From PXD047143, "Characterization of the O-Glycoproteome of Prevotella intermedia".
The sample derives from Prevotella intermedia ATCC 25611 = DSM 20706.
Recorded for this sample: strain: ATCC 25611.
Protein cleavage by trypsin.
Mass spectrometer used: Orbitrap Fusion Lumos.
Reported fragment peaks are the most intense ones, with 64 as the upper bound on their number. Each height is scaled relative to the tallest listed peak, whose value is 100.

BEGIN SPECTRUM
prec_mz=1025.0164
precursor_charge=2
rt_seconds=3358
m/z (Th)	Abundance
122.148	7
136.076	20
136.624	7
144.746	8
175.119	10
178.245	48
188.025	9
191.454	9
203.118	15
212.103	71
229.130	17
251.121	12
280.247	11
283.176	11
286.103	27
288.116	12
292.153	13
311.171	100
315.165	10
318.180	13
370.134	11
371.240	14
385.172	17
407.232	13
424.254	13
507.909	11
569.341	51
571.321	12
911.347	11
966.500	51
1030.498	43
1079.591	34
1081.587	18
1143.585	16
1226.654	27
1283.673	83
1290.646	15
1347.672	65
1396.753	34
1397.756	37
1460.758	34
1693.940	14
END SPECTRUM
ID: FMPNVLGFLGGM[Oxidation]AEPTPVR [high, 90%]
Theoretical neutral mass: 2048.0223 Da; Error: -2.0 ppm; Protein: Transcription termination/antitermination protein NusG (nusG, A0A0H5B8A8); Stretches of unproven order: F1-V5, G10-E14, P15-T16, P17-V18
Assigned peaks:
175.12  y1
251.12  a2
311.17  int PNV
318.18  int LGF
371.24  y3
424.25  int PNVL
569.34  y5
966.50  y10-CH4SO
1030.50  y10
1079.59  y11-CH4SO
1143.59  y11
1226.65  y12-CH4SO
1283.67  y13-CH4SO
1290.65  y12
1347.67  y13
1396.75  y14-CH4SO
1397.76  y14-CH4SO isotope
1460.76  y14